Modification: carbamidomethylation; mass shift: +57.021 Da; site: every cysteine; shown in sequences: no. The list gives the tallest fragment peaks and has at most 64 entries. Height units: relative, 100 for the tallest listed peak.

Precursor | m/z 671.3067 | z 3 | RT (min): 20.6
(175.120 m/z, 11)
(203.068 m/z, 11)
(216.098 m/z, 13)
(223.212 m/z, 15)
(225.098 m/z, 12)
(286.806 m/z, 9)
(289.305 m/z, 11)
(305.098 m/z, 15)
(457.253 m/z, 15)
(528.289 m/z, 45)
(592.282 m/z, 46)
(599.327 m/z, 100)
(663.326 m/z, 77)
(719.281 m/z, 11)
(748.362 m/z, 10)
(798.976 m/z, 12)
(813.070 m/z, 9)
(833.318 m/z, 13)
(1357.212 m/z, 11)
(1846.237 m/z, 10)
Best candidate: SHM[+15.9949]AFENTSTNIAAAQM[+15.9949]R
P(correct): 90%
Modified residues: oxidation on M3 and oxidation on M17
Molecular formula: C81H130N26O30S2
Cleavages seen: 6 of 17
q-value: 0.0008
Organism: Sordaria macrospora
Measured neutral mass: 2010.898 Da
Residues whose order the peaks leave open: S1-H2, M3-E6, T8-I12, A14-M17
Ion assignments: 175.12 y1+ | 225.10 b2+ | 457.25 y4-CH4SO+ | 528.29 y5-CH4SO+ | 592.28 y5+ | 599.33 y6-CH4SO+ | 663.33 y6+ | 719.28 b6+ | 833.32 b7+

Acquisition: Species: Sordaria macrospora. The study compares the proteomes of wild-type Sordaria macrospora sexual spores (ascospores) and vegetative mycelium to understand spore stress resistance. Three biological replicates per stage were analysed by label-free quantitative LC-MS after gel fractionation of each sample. Conditions of this sample: genotype: wild type; medium: SWG medium. Peptides were produced with trypsin as the protease. Fragmentation: HCD; instrument: Q Exactive HF.